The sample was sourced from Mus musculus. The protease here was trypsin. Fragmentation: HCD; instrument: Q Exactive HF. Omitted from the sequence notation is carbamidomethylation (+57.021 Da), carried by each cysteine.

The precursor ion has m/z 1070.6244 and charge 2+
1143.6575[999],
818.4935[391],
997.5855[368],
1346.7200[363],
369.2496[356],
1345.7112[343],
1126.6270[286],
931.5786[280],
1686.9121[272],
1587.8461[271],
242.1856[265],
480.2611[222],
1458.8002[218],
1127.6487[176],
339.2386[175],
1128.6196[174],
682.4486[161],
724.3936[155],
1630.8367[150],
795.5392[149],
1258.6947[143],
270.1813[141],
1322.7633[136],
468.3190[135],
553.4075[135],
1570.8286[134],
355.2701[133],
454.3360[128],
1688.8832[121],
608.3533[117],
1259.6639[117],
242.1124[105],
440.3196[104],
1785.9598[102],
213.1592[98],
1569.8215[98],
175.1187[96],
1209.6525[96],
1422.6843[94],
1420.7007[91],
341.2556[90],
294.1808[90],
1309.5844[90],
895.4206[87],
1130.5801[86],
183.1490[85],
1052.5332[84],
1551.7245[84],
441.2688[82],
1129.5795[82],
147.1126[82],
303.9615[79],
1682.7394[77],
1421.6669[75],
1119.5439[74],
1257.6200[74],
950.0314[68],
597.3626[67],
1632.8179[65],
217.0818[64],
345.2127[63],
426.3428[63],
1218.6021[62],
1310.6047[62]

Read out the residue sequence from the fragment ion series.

From precursor m/z 1070.6244 and charge 2+, the neutral mass comes to 2139.234 Da.

y series | from C-terminus | start H2O + H+ (19.018):
y1 147.1126: +128.0948 = K
y2 294.1808: +147.0682 = F
y3 480.2611: +186.0803 = W
y4 608.3533: +128.0922 = K
y6 818.4935: +210.1402 = possibly L/I + P
y7 931.5786: +113.0851 = L/I
y9 1143.6575: +212.0789 = possibly D + P
y10 1258.6947: +115.0372 = D
y11 1345.7112: +87.0165 = S
y12 1458.8002: +113.0890 = L/I
y13 1587.8461: +129.0459 = E
y14 1686.9121: +99.0660 = V
From the final y ion to the whole peptide (MH+): 453.33 = a gap that this step does not resolve

b series, read from the N-terminus, starting from a proton (1.007):
b2 242.1856: +241.1783 = possibly K + L/I
b3 355.2701: +113.0845 = L/I
b4 454.3360: +99.0659 = V
b5 553.4075: +99.0715 = V
b6 682.4486: +129.0411 = E
b7 795.5392: +113.0906 = L/I
b9 997.5855: +202.0463 = possibly D + S
b? 1322.7633: +325.1778 = a gap that this step does not resolve

From these steps alone: {241.1783}LVVELSD{212.0789}L{210.1402}KWFK. L stands for leucine or isoleucine, which have the same mass.

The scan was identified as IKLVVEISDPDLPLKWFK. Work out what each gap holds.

The gap of 241.1783 is IK, calculated 241.179.
The gap of 212.0789 is PD, calculated 212.080.
The gap of 210.1402 is PL, calculated 210.137.
The peptide's calculated mass is 2139.234 Da.

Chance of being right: 99%
Labelled peaks:
147.1126,y1
213.1592,int(LV)
242.1856,b2
294.1808,y2
339.2386,int(PLK)
341.2556,int(KLV)
355.2701,b3
426.3428,a4
440.3196,int(KLVV)
441.2688,int(LVVE)
454.3360,b4
480.2611,y3
553.4075,b5
608.3533,y4
682.4486,b6
795.5392,b7
818.4935,y6
931.5786,y7
950.0314,y16^2
997.5855,b9
1126.6270,y9-NH3
1143.6575,y9
1258.6947,y10
1322.7633,b12
1345.7112,y11
1346.7200,y11 M+1
1458.8002,y12
1569.8215,y13-H2O
1570.8286,y13-NH3
1587.8461,y13
1686.9121,y14
1785.9598,y15